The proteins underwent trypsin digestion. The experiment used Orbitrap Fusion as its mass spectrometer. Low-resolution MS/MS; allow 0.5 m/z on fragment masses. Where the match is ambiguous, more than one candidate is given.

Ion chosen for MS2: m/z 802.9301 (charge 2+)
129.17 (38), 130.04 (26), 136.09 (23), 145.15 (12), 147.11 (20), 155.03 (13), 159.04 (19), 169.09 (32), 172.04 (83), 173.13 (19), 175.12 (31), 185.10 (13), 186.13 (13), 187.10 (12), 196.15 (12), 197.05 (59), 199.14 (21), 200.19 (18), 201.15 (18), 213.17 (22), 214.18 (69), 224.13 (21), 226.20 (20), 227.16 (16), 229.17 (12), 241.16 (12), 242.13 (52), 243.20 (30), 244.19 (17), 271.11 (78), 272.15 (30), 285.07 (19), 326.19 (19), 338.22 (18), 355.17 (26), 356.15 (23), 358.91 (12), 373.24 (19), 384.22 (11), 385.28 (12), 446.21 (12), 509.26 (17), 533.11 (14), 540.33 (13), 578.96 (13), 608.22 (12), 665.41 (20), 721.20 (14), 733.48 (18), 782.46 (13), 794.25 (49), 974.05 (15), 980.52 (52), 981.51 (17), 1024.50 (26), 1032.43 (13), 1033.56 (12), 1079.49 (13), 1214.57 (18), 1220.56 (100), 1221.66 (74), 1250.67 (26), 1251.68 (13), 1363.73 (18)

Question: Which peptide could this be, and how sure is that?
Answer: QLIGNVGEEYELLK, 99%

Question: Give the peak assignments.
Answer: {"a2": 214.18, "b2": 242.13, "y8": 980.52, "precursor-H2O^2": 794.25, "y1-H2O": 129.17, "y11": 1250.67, "b3": 355.17, "immonium Y": 136.09, "b2-H2O": 224.13, "y1": 147.11, "y5": 665.41, "y3": 373.24, "y12": 1363.73, "b11-H2O": 1214.57, "b3-NH3": 338.22, "y8+i": 981.51, "b5-NH3": 509.26, "y9": 1079.49, "y11+i": 1251.68, "y9^2": 540.33, "a4": 384.22}

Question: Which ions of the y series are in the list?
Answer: y1, y3, y5, y8, y9, y11 and y12.

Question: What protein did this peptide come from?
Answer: Flavin-dependent monooxygenase, oxygenase subunit HsaA (MSMEI_5877, I7FLY1), residues 298 to 311.

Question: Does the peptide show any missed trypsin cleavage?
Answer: No missed cleavages.